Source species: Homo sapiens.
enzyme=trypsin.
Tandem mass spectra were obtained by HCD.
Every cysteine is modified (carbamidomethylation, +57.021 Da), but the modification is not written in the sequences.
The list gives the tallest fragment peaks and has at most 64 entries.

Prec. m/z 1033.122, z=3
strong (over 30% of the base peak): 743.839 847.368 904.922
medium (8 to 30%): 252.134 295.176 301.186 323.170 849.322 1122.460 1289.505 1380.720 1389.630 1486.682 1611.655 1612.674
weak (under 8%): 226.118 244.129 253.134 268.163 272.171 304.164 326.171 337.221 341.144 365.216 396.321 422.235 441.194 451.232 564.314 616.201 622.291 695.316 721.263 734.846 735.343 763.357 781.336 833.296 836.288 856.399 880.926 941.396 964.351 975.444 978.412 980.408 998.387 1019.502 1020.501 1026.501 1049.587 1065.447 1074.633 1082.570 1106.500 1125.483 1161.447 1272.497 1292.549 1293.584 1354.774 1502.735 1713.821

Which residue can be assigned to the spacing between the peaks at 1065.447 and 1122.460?
The observed gap, 57.013, agrees with the residue mass of glycine (G), 57.021.

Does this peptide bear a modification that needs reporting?
No.

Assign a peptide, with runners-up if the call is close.
DPLDPNECGYQPPGAPPGLGSMPSSSCGPR (prob. 99%)

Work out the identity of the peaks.
226.118 (int QP), 252.134 (int PPG), 268.163 (int PGL), 272.171 (y2), 323.170 (int QPP), 326.171 (b3), 341.144 (int PNE), 365.216 (int PPGL), 441.194 (b4), 695.316 (y14(2+)), 721.263 (int PNECGY), 734.846 (y15-18(2+)), 735.343 (y15-18(2+) iso1), 743.839 (y15(2+)), 781.336 (b7), 847.368 (y8), 856.399 (y18(2+)), 904.922 (y19(2+)), 978.412 (y9), 998.387 (b9), 1065.447 (y10), 1122.460 (y11), 1161.447 (b10), 1272.497 (b11-17), 1289.505 (b11), 1292.549 (y13), 1389.630 (y14), 1486.682 (y15), 1611.655 (b15)

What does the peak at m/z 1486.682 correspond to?
m/z 1486.682 is labelled y15, which refers to the last 15 residues (PPGLGSMPSSSCGPR), charge 1+.

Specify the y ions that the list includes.
y2, y8, y9, y10, y11, y13, y14, y15, y18 and y19.

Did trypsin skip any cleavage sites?
None were missed.

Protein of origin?
Ribonuclease P protein subunit p25-like protein (RPP25L, Q8N5L8), residues 124 to 153.